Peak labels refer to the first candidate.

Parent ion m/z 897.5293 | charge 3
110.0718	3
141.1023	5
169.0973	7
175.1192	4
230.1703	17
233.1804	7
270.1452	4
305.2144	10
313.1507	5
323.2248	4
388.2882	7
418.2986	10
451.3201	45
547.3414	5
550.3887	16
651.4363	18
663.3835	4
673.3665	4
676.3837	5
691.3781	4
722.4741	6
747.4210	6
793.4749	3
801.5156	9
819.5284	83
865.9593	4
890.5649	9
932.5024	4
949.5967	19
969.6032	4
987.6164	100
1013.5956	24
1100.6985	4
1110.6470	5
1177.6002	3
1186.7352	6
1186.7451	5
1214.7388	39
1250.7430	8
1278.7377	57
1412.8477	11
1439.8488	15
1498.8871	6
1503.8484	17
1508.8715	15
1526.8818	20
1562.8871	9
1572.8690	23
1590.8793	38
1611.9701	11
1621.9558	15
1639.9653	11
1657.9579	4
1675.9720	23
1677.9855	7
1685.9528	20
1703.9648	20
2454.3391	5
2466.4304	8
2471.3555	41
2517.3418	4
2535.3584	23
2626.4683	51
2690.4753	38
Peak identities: 451.3201 y1 | 550.3887 y2 | 651.4363 y3 | 722.4741 y4 | 819.5284 y5 | 890.5649 y6 | 987.6164 y7 | 1100.6985 y8 | 1412.8477 y11 | 1677.9855 y14 | 1013.5956 b3 | 1110.6470 b4 | 1278.7377 b6 | 1503.8484 b8 | 1590.8793 b9 | 1703.9648 b10 | 801.5156 y5-H2O | 969.6032 y7-H2O | 949.5967 b3-CH4SO | 1214.7388 b6-CH4SO | 1439.8488 b8-CH4SO | 1526.8818 b9-CH4SO | 1572.8690 b9-H2O | 1639.9653 b10-CH4SO | 1685.9528 b10-H2O | 1250.7430 a6 | 1562.8871 a9 | 1675.9720 a10 | 141.1023 internal PA-CO | 169.0973 internal PA | 270.1452 internal PAT | 313.1507 internal PQS | 305.2144 whole tag
Best candidate: (+304.21)-M(+15.99)EK(+304.21)PPAPQSIPAPATVK(+304.21)
Conf.: 0.99
Modified residues: a TMTpro tag on the N-terminus, oxidation on M1, a TMTpro tag on K3 and a TMTpro tag on K17; Formula: C103[13C]21H207N23[15N]6O33S; Mass error: +0.1 ppm; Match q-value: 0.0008; Measured neutral mass: 2689.566 Da; Order taken from the database: M1-K3, P5-A6, P7-Q8

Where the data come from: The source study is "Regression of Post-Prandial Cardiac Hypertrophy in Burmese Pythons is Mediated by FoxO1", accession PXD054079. The sample derives from Python bivittatus. Recorded for this sample: material: heart ventricle tissue; mixed: pooled feeding timepoints (TMT multiplex). Digested with trypsin. Note that the instrument was Q Exactive HF-X. Where isotope peaks gave a fragment's charge, it was converted to its singly charged m/z.